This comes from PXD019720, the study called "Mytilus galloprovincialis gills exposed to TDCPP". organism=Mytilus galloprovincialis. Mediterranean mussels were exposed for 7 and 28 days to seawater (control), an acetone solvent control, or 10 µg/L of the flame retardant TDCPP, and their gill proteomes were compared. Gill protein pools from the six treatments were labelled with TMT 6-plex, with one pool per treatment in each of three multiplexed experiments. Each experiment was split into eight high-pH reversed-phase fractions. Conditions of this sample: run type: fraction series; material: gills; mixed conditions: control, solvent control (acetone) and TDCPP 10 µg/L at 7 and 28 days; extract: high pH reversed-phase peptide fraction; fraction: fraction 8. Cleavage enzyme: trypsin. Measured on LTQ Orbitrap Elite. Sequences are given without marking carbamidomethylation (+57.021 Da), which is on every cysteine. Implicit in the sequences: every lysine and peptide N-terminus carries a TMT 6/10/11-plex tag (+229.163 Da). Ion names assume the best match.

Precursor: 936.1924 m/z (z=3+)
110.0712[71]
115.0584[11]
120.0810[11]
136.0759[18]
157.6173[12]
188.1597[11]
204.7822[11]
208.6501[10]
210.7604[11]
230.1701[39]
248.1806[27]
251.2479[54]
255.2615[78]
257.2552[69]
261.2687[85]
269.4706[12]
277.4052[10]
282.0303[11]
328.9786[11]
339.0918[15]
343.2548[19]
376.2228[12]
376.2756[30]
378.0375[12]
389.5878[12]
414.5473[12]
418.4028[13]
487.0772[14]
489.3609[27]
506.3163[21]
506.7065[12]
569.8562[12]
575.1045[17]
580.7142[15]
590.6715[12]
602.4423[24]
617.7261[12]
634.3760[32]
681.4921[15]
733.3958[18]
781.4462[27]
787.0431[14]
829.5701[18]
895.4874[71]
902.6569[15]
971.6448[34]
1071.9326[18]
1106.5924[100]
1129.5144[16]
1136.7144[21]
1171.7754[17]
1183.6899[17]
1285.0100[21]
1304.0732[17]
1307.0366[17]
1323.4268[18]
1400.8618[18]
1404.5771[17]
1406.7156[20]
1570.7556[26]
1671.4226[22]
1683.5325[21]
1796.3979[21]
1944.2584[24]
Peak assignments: 376.28 y1 +K, 489.36 y2 +L, 602.44 y3 +L, 829.57 y5 +QV, 971.64 y7 +AA, 1171.78 y9 +TV, 1400.86 y11 +QT, 343.25 b1 +L, 506.32 b2 +Y, 634.38 b3 +Q, 781.45 b4 +F, 895.49 b5 +N, 1106.59 b7 +PN, 1406.72 b9 +HY, 110.07 immonium H, 120.08 immonium F, 136.08 immonium Y, 230.17 whole tag
Suggested sequence: LYQFNPNHYQTTVAAQVLLK (prob. 0.99)
Formula: C125[13C]8H206N30[15N]2O34
Precursor mass error: -1.1 ppm
Matched intensity: 39%
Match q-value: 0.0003
Neutral mass: 2805.555 Da
Residues whose order the peaks leave open: P6-N7, H8-Y9, Q10-T11, T12-V13, Q16-V17